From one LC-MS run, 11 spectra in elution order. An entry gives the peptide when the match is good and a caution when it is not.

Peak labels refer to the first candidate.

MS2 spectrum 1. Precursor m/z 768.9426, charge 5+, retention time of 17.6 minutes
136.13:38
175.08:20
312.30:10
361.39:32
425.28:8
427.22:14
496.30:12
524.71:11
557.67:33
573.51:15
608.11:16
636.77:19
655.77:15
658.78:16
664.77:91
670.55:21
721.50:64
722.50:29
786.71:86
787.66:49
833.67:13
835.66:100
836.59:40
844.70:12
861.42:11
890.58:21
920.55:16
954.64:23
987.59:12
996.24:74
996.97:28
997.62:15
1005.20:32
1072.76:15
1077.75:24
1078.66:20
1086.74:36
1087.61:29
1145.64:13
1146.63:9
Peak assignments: y14++ 835.66 | y14-H3PO4++ or y13++ 786.71 | b18-H2O++ 996.24 | y6 721.50 | imm Y 136.13 | b19++ 1086.74 | y6++ 361.39 | b18++ 1005.20 | y6 isotope 722.50 | b19-H2O++ 1077.75 | b17++ 954.64 | b16++ 890.58 | b18+++ 670.55 | y1 or b2 175.08 | b17+++ 636.77 | y11-H3PO4++ 608.11 | y8 920.55 | y10++ 573.51 | y10 1145.64 | b15++ 833.67 | b9 987.59 | y4 496.30 | y9++ 524.71 | y2 312.30 | y10 isotope 1146.63 | y3 425.28
Sequence: SSEPVREDSSGMHHENQTYPPYS[Phospho]PQAQPQAIHR
Probability correct: 80%
Alternative assignments: SSEPVREDSSGMHHENQTYPPY[Phospho]SPQAQPQAIHR (confidence 15%)
Too few site-determining ions to place the modification firmly.

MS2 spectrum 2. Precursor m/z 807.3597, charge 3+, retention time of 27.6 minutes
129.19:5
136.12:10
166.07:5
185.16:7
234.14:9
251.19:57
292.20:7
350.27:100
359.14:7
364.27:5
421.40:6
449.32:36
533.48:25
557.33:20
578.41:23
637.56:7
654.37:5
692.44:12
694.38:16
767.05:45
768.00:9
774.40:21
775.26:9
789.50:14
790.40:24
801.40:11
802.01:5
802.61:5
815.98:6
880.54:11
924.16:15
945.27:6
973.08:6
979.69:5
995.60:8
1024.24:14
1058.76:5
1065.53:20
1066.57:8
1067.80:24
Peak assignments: y17++ 767.05 | y12++ 533.48 | b8-H3PO4 790.40 | y12 1065.53 | y21-H3PO4++ 924.16 | y20-H3PO4++ 880.54 | imm Y 136.12 | b2 185.16 | y21++ 973.08 | y7 654.37
Sequence: IAYQSSAS[Phospho]PPDSAPGSVANGHGGGR
Probability correct: 75%
Alternative assignments: IAYQSS[Phospho]ASPPDSAPGSVANGHGGGR (confidence 5%)
Too few site-determining ions to place the modification firmly.

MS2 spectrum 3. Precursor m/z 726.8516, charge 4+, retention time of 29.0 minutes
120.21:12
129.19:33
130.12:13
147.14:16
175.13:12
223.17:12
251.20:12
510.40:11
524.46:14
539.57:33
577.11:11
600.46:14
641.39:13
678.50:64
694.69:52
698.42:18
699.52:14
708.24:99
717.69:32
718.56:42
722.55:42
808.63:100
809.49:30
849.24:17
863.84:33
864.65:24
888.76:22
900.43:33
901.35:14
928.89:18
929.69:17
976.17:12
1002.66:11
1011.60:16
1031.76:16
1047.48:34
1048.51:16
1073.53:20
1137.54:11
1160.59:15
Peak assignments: y14++ 808.63 | b9 1047.48 | b8 900.43 | y14+++ 539.57 | y1-H2O 129.19 | y16++ 928.89 | b22+++ 849.24 | y1 147.14 | b9 isotope 1048.51 | b10 1160.59 | b8 isotope 901.35 | b9++ 524.46 | imm F 120.21 | y17++ 1002.66
Sequence: ERPSDEEGFLQPHGEKSSENYQIVK selected as M+1
Probability correct: 90%
Modified residues: none
Intensity explained: 36%
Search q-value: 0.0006

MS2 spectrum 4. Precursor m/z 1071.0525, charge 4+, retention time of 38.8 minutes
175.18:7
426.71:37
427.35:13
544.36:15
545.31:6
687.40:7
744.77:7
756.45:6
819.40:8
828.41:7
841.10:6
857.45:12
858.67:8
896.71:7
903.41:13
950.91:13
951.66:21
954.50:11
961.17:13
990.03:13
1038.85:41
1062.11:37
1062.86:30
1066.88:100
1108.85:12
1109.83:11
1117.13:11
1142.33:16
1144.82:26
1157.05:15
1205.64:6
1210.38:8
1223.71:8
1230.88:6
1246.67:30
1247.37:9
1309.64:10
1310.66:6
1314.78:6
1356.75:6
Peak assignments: b19++ 1038.85 | b7++ 426.71 | b34+++ 1246.67 | y21-H2O++ or b31+++ 1142.33 | y5 544.36 | b30+++ 1108.85 | y8 857.45 | b23-H2O++ 1247.37 | y1 175.18 | y34+++ 1205.64 | y5 isotope 545.31 | y12 1314.78
Sequence: RQQRPADGLTSPTCALQRPPLSHQQAQTQEVTPDALQGR selected as M+1
Probability correct: 85%
Modified residues: none
Intensity explained: 32%
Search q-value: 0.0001

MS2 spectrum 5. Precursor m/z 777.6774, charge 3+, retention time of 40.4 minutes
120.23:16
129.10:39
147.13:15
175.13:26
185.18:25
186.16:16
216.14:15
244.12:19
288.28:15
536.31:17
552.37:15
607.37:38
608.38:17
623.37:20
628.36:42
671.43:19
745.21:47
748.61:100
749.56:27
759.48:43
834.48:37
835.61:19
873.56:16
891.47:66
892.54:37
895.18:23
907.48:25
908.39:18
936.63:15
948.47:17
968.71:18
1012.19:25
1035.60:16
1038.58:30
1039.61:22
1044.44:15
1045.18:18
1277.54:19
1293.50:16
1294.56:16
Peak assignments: y9 891.47 | y7-H2O 759.48 | y5 607.37 | y8 834.48 | y9 isotope 892.54 | y10 1038.58 | y1 175.13 | y10 isotope 1039.61 | y8 isotope 835.61 | b8 948.47 | y4 536.31 | y5 isotope 608.38 | imm F 120.23 | y9-H2O 873.56 | b9 1035.60 | b11 isotope 1294.56 | b11 1293.50
Sequence: KGW[Oxidation]SESEQSEEFGGGIATMER
Probability correct: 35%

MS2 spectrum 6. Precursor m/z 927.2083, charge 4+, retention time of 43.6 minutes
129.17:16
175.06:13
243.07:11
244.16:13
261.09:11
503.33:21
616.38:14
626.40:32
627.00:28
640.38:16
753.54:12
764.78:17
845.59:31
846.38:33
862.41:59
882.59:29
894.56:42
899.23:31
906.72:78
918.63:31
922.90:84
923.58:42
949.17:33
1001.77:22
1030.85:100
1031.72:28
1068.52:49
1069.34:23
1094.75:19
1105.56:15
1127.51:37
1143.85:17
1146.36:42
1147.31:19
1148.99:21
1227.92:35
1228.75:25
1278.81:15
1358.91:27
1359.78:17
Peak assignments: y28+++ 1030.85 | prec-H2O++++ 922.90 | b17-H2O++ 862.41 | y19++ 1146.36 | b23++ 1227.92 | y25+++ 949.17 | y10++ 626.40 | y7 882.59 | y24++ 1358.91 | y27+++ 1001.77 | y31+++ 1148.99 | y4 or b4 503.33 | y19+++ 764.78 | y5 640.38 | b5 616.38 | y1 175.06 | y6 753.54 | b2 261.09 | b2-H2O 243.07
Sequence: MENQLSASKPTGGLPETAREQLDTHMELHSQLR selected as M+1
Probability correct: 80%
Alternative assignments: MEN[Deamidated]QLSASKPTGGLPETAREQLDTHMELHSQLR (confidence 5%)
The 1 Da shift has two readings: isotope or deamidation.

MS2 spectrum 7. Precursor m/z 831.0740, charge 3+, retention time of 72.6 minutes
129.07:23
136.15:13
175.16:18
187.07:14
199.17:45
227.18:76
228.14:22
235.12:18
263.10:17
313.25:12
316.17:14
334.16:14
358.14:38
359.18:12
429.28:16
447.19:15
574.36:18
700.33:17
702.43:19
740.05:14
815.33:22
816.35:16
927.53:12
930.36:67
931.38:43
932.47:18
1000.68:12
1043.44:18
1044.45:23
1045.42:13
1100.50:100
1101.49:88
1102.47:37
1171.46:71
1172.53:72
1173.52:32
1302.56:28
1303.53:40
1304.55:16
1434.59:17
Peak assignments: -
Sequence: unidentified

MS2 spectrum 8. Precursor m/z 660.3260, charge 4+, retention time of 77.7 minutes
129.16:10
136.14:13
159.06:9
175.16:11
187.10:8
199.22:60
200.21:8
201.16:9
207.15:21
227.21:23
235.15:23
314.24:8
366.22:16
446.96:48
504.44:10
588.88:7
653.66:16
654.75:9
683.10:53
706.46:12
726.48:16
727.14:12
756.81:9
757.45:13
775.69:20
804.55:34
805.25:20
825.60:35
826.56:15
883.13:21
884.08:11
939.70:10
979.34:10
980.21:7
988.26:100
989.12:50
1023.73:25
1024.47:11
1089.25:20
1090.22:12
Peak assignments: y17++ 988.26 | a2 199.22 | y18+++ 683.10 | y7++ 446.96 | y14++ 825.60 | y21+++ 804.55 | y18++ 1023.73 | b2 227.21 | y15++ 883.13 | y19++ 1089.25 | y20+++ 775.69 | y19+++ 726.48 | y12++ 706.46 | y1 175.16 | y16++ 939.70 | y8++ 504.44 | y13++ 756.81 | b3 314.24 | y15+++ 588.88
Sequence: LLSFMAPIDHTAMSDDARTELFR selected as M+1
Probability correct: 99%
Modified residues: none
Intensity explained: 63%
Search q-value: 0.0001

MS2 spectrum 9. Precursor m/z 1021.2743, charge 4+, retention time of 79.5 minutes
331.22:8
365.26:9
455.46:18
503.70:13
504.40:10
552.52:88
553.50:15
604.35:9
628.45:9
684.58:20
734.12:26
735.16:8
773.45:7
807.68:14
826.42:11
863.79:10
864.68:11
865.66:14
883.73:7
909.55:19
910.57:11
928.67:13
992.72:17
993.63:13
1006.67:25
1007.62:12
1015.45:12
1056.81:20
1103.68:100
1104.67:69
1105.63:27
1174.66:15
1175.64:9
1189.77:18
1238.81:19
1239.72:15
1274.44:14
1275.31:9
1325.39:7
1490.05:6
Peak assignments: y11 1103.68 | y11++ 552.52 | y11 isotope 1104.67 | y10 1006.67 | y9 909.55 | b21++ 1189.77 | y9++ 455.46 | y12 1174.66 | b16++ or y20-NH3++ 928.67 | y10 isotope 1007.62 | y9 isotope 910.57 | b22+++ 826.42 | b15++ 864.68 | b4 504.40 | y12 isotope 1175.64 | y6 628.45 | y3 331.22 | b24+++ 883.73 | b24++ 1325.39 | b28++ 1490.05
Sequence: RQ[Deamidated]AFTPSSTMMEVFLQEKPPAVATSTAAPPPPSSPLPSK
Probability correct: 40%
Alternative assignments: RQAFTPSSTMMEVFLQEKPPAVATSTAAPPPPSSPLPSK selected as M+1 (confidence 30%); RQAFTPSSTMMEVFLQ[Deamidated]EKPPAVATSTAAPPPPSSPLPSK (confidence 15%)

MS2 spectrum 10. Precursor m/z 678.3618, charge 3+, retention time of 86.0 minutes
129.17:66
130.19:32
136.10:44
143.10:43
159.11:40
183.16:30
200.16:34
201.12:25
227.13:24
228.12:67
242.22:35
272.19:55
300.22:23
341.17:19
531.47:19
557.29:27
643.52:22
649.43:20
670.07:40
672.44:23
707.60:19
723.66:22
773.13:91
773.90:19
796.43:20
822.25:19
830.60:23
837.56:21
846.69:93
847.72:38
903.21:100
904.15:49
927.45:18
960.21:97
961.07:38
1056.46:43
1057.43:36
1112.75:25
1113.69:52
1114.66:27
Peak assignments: y14++ 903.21 | y15++ 960.21 | y13++ 846.69 | y12++ or b12++ 773.13 | b2 228.12 | y1-H2O 129.17 | y2-H2O 242.22 | a2 200.16 | prec-H2O+++ 672.44 | y10++ 643.52 | b13++ or y13-H2O++ 837.56 | y11++ 707.60 | b3 341.17
Sequence: INLFMQFRDHLEEVLK selected as M+1
Probability correct: 99%
Modified residues: none
Intensity explained: 45%
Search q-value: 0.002

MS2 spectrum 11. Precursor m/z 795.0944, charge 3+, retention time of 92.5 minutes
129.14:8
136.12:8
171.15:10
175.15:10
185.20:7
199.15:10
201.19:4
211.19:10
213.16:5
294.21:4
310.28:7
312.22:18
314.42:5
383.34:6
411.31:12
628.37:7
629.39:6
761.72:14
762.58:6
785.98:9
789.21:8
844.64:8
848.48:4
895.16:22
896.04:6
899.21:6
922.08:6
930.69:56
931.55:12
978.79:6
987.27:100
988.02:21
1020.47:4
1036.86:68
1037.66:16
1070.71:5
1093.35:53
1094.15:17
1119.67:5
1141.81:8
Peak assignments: y17++ 987.27 | y18++ 1036.86 | y16++ 930.69 | y19++ 1093.35 | y15++ 895.16 | b3 312.22 | y20+++ 761.72 | b4 411.31 | b2 199.15 | y1 175.15 | a2 171.15 | y20++ 1141.81 | y14-H2O++ 844.64 | a4 383.34 | b3-H2O 294.21
Sequence: TPLVLAT[Dehydrated]QM[Oxidation]CRPTICQLLIDR
Probability correct: 45%
Alternative assignments: TPLVLATQM[Oxidation]CRPT[Dehydrated]ICQLLIDR (confidence 30%); TPLVLATQM[Oxidation]CRPTICQLLID[Dehydrated]R (confidence 5%)
Too few site-determining ions to place the modification firmly.

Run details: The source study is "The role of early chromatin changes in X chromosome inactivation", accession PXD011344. This one is from Mus musculus. Conditions of this sample: strain: TX1072 female embryonic stem cell line or derived clone; material: embryonic stem cell nuclear extract; extract: anti-FLAG immunoprecipitation, on-bead digest. For digestion, trypsin was used. Peptides were fragmented with HCD and the spectra were recorded on Orbitrap Fusion. Fragments were measured at unit resolution, so match them within 0.5 m/z.